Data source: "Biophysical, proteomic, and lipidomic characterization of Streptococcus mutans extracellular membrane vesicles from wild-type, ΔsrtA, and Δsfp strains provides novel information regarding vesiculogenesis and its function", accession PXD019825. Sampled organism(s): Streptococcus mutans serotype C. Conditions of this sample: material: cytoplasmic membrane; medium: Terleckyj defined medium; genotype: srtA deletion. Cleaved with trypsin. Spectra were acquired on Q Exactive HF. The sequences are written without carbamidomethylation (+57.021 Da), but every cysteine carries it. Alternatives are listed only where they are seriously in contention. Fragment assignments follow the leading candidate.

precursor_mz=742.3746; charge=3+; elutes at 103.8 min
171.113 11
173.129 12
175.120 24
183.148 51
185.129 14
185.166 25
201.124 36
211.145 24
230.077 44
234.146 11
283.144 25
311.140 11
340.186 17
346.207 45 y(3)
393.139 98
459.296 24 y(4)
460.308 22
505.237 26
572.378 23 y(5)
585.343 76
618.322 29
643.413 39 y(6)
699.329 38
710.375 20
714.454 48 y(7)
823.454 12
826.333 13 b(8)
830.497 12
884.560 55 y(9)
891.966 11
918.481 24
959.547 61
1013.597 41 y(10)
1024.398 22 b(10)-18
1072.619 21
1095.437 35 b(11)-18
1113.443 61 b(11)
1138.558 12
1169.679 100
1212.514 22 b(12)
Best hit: ESSNHGDVDTAVEGLAALIAQK (confidence 90%)
Modified residues: none
Calculated mass: 2224.0972 Da
Mass error: +2.2 ppm
Explained intensity: 33%
Cleavages seen: 9 of 21
Neutral mass: 2224.102 Da
Residues whose order the peaks leave open: E1-V8, D9-A11, G14-L15, A20-K22